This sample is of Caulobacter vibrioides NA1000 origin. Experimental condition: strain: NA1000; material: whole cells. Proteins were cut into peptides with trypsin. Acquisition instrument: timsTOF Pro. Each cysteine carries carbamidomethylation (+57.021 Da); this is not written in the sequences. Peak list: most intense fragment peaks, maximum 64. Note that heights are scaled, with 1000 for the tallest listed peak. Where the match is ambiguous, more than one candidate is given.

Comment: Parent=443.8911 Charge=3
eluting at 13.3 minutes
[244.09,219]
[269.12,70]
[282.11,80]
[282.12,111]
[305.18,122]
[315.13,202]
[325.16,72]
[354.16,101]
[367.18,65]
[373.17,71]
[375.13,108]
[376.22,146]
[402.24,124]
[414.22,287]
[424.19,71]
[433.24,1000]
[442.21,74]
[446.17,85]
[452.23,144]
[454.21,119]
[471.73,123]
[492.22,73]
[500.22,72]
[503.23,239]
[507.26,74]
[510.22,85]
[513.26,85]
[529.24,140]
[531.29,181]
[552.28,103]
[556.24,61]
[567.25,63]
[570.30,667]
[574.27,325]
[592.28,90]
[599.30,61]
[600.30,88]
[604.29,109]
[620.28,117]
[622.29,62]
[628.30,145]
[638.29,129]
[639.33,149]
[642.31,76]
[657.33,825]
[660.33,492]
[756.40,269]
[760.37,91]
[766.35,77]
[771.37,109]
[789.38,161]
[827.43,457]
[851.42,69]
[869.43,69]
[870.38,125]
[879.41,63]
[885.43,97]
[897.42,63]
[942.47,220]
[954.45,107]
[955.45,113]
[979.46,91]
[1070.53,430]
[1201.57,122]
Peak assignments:
305.18	y3
376.22	y4
433.24	y5
570.30	y6
657.33	y7
756.40	y8
827.43	y9
414.22	y9++
942.47	y10
471.73	y10++
507.26	y11++
1070.53	y12
1201.57	y13
503.23	b5
574.27	b6
760.37	b8
897.42	b9
954.45	b10
592.28	b13++
552.28	y6-H2O
639.33	y7-H2O
879.41	b9-H2O
869.43	a9
244.09	internal GAD
282.12	internal SHG
315.13	internal GADA
373.17	internal DAVS
375.13	internal MGAD
955.45	b10 13C
Assignment: KMGADAVSHGATGK
Conf.: almost certain, 99%
Modifications: none; Elemental formula: C54H92N18O19S; Calculated monoisotopic mass: 1328.6507 Da; Mass error: +0.6 ppm; Explained intensity: 65%; Protein match: Argininosuccinate synthase (argG, B8GXL9); Location: 113-126; Observed mass: 1328.651 Da; Order not fixed by the main ion series: T12-G13